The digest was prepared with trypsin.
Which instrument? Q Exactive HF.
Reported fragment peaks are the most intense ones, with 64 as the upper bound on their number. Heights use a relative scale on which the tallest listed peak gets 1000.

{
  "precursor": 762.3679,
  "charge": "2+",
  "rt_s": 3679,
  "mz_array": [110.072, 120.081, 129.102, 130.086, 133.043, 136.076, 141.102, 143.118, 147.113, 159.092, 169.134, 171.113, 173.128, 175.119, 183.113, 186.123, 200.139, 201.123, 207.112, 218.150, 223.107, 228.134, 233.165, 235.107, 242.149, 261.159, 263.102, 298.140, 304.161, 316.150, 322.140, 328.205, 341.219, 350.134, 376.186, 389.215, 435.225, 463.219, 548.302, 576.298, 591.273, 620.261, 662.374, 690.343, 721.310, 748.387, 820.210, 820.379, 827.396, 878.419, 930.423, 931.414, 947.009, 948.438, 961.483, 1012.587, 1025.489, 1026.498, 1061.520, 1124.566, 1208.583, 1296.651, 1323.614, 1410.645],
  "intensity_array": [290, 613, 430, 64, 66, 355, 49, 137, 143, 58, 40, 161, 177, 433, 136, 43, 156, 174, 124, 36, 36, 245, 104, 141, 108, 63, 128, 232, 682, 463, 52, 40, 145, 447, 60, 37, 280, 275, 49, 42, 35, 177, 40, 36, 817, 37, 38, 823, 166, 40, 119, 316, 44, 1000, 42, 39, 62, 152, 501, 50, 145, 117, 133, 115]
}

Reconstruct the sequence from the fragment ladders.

Converting the precursor at m/z 762.3679 (2+) to neutral mass gives 1522.721 Da.

y series, read from the C-terminus, beginning at water plus a proton (19.018):
y1 175.119: +156.101 = R
y2 304.161: +129.042 = E
y? 620.261: +316.100 = residues not identified by this step
y? 721.310: +101.049 = T
y? 820.379: +99.069 = V
y? 948.438: +128.059 = Q
y? 1061.520: +113.082 = L/I
y? 1208.583: +147.063 = F
y? 1323.614: +115.031 = D
y? 1410.645: +87.031 = S
Final y -> MH+: 113.08 = L/I

b ions read from the N-terminal end; the starting point is a proton (1.007):
b2 201.123: +200.116 = a gap, perhaps L/I + S, or T + V
b3 316.150: +115.027 = D
b4 463.219: +147.069 = F
b5 576.298: +113.079 = L/I

Putting the steps together: LSDFLQVT(316.100 Da)ER. This is not a full sequence. Each L may be isoleucine.

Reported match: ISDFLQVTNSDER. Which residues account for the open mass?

316.100 Da is NSD, whose residues add up to 316.102.
Calculated mass 1522.726 Da; observed 1522.721 Da.

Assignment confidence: 99%
Peak assignments: 120.081 (imm. F); 173.128 (a2); 175.119 (y1); 183.113 (b2-H2O); 200.139 (internal QV-CO); 201.123 (b2); 228.134 (internal QV); 233.165 (internal FL-CO); 235.107 (internal DF-CO); 242.149 (internal LQ); 261.159 (internal FL); 263.102 (internal DF); 298.140 (b3-H2O); 304.161 (y2); 316.150 (b3); 341.219 (internal LQV); 350.134 (internal SDF); 376.186 (internal DFL); 389.215 (internal FLQ); 435.225 (a4); 463.219 (b4); 576.298 (b5); 620.261 (y5); 721.310 (y6); 820.379 (y7); 930.423 (y8-H2O); 931.414 (y8-NH3); 948.438 (y8); 1061.520 (y9); 1208.583 (y10); 1323.614 (y11); 1410.645 (y12)